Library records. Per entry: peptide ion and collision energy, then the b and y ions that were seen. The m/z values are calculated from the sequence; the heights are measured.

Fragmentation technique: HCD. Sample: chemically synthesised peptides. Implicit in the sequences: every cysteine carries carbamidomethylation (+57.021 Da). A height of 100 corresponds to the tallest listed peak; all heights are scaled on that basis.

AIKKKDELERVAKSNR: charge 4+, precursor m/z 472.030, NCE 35
175.119	11 (y1)
185.128	7 (b2)
285.210	4 (b5++)
289.162	2 (y2)
342.724	5 (b6++)
358.212	2 (y9+++)
376.194	13 (y3)
401.226	2 (y10+++)
404.575	2 (b10+++)
407.245	3 (b7++)
415.751	9 (y7++)
439.569	2 (y11+++)
463.787	1 (b8++)
480.273	15 (y8++)
482.267	7 (y12+++)
504.289	6 (y4)
524.965	35 (y13+++)
528.308	5 (b9++)
536.815	27 (y9++)
567.664	100 (y14+++)
571.000	1 (b15+++)
575.326	5 (y5)
601.336	38 (y10++)
605.358	13 (y15+++)
606.359	2 (b10++)
658.849	40 (y11++)
674.394	5 (y6)
722.897	58 (y12++)
786.944	38 (y13++)
850.992	1 (y14++)

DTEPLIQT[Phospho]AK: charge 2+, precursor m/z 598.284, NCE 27
147.113	5 (y1)
217.082	13 (b2)
218.150	1 (y2)
346.124	6 (b3)
377.199	2 (y6++)
399.164	5 (y3)
425.725	54 (y7++)
443.177	2 (b4)
490.247	2 (y8++)
527.223	11 (y4)
556.261	2 (b5)
640.307	12 (y5)
669.345	2 (b6)
753.391	6 (y6)
850.443	100 (y7)
979.486	2 (y8)

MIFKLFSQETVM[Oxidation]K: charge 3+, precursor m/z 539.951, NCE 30
147.113	20 (y1)
245.132	36 (b2)
294.148	37 (y2)
312.157	2 (y5++)
392.200	2 (b3)
393.217	14 (y3)
494.264	34 (y4)
520.295	2 (b4)
613.826	31 (y10++)
623.307	27 (y5)
633.379	3 (b5)
687.360	100 (y11++)
743.902	22 (y12++)
751.365	11 (y6)
780.448	6 (b6)
838.398	29 (y7)
985.466	35 (y8)
1098.550	42 (y9)

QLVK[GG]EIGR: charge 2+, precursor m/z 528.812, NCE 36
175.119	29 (y1)
232.140	42 (y2)
242.150	15 (b2)
341.218	6 (b3)
345.224	51 (y3)
358.706	13 (y5++)
408.240	17 (y6++)
474.267	91 (y4)
712.399	4 (b5)
716.405	93 (y5)
815.473	100 (y6)
928.557	13 (y7)

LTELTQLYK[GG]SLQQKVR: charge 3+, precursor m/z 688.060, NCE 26
175.119	3 (y1)
215.139	24 (b2)
274.187	2 (y2)
344.182	11 (b3)
386.245	2 (y6++)
429.761	2 (y7++)
457.266	6 (b4)
530.341	1 (y4)
550.830	6 (y8++)
558.313	3 (b5)
632.362	14 (y9++)
658.399	3 (y5)
752.933	19 (y11++)
803.457	65 (y12++)
858.516	5 (y7)
859.999	40 (y13++)
924.521	100 (y14++)
962.519	12 (b8)
975.044	41 (y15++)

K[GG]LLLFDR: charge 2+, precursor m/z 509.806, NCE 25
175.119	24 (y1)
290.146	14 (y2)
356.229	36 (b2)
437.214	31 (y3)
469.313	32 (b3)
550.298	54 (y4)
582.397	15 (b4)
663.382	100 (y5)
729.466	5 (b5)
776.466	14 (y6)
844.493	9 (b6)

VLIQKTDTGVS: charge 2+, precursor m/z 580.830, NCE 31
106.050	21 (y1)
205.118	10 (y2)
213.160	100 (b2)
262.140	1 (y3)
326.244	12 (b3)
363.187	2 (y4)
454.302	8 (b4)
474.753	7 (y9++)
478.774	7 (b9++)
528.308	1 (b10++)
579.262	2 (y6)
582.397	2 (b5)
683.445	3 (b6)
707.357	30 (y7)
798.472	6 (b7)
835.416	31 (y8)
899.520	2 (b8)
948.500	48 (y9)
956.541	59 (b9)
1055.609	3 (b10)
1061.584	6 (y10)

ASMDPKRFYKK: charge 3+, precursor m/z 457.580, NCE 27
147.113	10 (y1)
159.076	17 (b2)
275.208	2 (y2)
405.144	4 (b4)
483.798	87 (y7++)
541.311	29 (y8++)
585.340	1 (y4)
606.832	86 (y9++)
612.813	9 (b10++)
650.348	100 (y10++)
966.588	2 (y7)

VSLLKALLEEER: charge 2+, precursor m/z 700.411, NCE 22
300.192	20 (b3)
304.162	40 (y2)
413.276	44 (b4)
433.204	22 (y3)
494.277	8 (y8++)
541.371	20 (b5)
550.819	20 (y9++)
562.247	32 (y4)
607.361	35 (y10++)
612.408	34 (b6)
650.877	22 (y11++)
675.331	48 (y5)
725.492	25 (b7)
788.415	31 (y6)
838.576	27 (b8)
859.452	100 (y7)
967.619	10 (b9)
987.547	47 (y8)
1096.661	30 (b10)

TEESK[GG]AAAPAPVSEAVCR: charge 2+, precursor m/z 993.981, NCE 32
175.119	1 (y1)
231.098	7 (b2)
335.150	2 (y2)
360.140	5 (b3)
434.218	1 (y3)
447.172	2 (b4)
505.255	6 (y4)
634.298	2 (y5)
689.310	3 (b5)
721.330	5 (y6)
760.347	4 (b6)
820.398	1 (y7)
831.384	5 (b7)
902.421	8 (b8)
917.451	16 (y8)
988.488	3 (y9)
1070.511	1 (b10)
1085.541	100 (y10)
1156.578	33 (y11)
1227.615	28 (y12)
1298.652	26 (y13)